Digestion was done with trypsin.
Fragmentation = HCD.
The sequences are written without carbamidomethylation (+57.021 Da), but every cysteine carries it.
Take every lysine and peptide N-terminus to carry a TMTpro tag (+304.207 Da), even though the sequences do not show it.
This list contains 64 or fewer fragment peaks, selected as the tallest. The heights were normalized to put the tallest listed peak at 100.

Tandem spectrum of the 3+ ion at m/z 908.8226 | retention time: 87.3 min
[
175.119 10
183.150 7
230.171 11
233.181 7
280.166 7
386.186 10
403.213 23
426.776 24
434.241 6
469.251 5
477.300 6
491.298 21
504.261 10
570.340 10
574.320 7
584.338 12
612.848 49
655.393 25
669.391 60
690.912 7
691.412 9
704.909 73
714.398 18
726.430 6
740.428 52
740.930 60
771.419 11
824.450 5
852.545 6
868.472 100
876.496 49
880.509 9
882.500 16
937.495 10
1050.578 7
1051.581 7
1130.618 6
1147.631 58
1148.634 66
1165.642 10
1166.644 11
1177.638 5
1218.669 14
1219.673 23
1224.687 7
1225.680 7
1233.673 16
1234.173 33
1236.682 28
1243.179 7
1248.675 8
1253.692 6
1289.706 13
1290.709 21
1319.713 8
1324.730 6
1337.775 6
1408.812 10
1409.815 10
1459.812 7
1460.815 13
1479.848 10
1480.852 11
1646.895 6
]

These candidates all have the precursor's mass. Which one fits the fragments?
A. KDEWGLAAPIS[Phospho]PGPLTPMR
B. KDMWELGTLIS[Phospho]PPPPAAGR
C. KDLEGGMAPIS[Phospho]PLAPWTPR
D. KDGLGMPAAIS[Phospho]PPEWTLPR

Best fit: A
Count the b and y ions that match: 18 for A, 3 for B, 3 for C and 3 for D.

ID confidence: 99%
Matched peaks:
175.119	y1
403.213	y3
504.261	y4
714.398	y6
771.419	y7
868.472	y8
852.545	b2
426.776	b2^2
491.298	b3^2
584.338	b4^2
1224.687	b5
612.848	b5^2
1337.775	b6
669.391	b6^2
1408.812	b7
704.909	b7^2
1479.848	b8
740.428	b8^2
386.186	y3-NH3
937.495	y9-H3PO4
469.251	y9-H3PO4^2
1050.578	y10-H3PO4
1147.631	y11-H3PO4
574.320	y11-H3PO4^2
1218.669	y12-H3PO4
1289.706	y13-H3PO4
1459.812	y15-H3PO4
740.930	b8^2 isotope
1051.581	y10-H3PO4 isotope
1148.634	y11-H3PO4 isotope
1225.680	b5 isotope
1409.815	b7 isotope
1460.815	y15-H3PO4 isotope
1480.852	b8 isotope